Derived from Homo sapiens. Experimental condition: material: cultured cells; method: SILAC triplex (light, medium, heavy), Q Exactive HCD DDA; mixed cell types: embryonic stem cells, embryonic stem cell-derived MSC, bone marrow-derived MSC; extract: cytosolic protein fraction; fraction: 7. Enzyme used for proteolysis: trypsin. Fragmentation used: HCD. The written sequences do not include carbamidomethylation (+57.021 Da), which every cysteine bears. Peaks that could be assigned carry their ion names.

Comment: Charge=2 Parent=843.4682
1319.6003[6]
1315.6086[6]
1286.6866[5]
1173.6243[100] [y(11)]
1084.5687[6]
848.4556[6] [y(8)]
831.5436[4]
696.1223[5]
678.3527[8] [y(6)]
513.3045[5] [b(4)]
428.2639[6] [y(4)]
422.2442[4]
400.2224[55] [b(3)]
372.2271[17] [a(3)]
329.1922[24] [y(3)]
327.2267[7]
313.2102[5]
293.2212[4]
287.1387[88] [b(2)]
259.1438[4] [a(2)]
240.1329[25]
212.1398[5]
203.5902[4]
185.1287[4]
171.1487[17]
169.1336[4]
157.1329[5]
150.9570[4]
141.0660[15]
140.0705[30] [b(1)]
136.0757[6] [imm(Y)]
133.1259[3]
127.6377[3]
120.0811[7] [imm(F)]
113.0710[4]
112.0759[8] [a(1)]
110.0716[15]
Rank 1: (ac)-PFLLPVEAVYSVPGR
Posterior probability: 99%
Lower-ranked matches: n/a
Monoisotopic mass: 1684.9188 Da | Mass error: +1.8 ppm | Intensity explained: 70% | Bond coverage: 8 of 14 | Protein: Elongation factor Tu, mitochondrial (TUFM, P49411) | Residues: 260-274 | Neutral mass: 1684.922 Da | Order taken from the database: P5-E7, A8-V9, Y10-S11, P13-R15